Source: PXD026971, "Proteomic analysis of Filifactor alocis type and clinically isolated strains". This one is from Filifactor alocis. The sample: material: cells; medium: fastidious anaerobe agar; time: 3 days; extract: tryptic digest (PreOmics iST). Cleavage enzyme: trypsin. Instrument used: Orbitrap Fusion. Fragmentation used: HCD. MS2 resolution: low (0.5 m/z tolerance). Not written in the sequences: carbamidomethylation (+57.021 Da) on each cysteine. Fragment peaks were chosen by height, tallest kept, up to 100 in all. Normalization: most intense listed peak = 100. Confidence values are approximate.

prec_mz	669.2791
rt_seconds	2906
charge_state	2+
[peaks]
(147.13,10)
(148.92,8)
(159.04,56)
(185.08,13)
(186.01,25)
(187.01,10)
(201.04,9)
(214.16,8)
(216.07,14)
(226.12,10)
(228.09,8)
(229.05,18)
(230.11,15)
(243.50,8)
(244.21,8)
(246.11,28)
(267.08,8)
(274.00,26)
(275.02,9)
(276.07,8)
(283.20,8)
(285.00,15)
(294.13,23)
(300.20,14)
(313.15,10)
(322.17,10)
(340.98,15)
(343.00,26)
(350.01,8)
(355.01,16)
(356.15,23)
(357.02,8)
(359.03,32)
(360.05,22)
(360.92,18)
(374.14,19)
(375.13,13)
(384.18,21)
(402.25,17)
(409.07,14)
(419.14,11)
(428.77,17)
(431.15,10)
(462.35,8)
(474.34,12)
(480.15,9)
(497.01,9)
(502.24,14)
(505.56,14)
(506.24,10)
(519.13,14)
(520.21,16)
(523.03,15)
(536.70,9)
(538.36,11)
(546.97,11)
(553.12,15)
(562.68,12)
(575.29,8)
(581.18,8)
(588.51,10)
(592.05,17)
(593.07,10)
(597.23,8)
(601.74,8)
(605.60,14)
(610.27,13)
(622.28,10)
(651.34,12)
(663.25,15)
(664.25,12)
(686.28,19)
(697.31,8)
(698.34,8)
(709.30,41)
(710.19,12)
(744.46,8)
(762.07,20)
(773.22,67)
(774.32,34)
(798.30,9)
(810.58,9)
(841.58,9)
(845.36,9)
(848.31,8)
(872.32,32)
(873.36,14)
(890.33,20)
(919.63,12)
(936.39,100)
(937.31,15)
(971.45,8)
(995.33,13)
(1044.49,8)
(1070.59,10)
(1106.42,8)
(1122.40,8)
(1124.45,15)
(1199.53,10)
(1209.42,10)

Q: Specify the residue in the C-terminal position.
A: Lysine, written K.

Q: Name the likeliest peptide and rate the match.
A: AGSWYSYNDM(ox)K
Estimated probability: 99%

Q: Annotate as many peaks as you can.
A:
- y1, 147.13
- y2, 294.13
- y3, 409.07
- y5, 686.28
- y6, 773.22
- y7, 936.39
- y8, 1122.40
- y9, 1209.42
- b3, 216.07
- b4, 402.25
- b9, 1044.49
- y4-NH3, 506.24
- b4-H2O, 384.18
- a4, 374.14
- imm. W, 159.04
- y6 M+1, 774.32
- y7 M+1, 937.31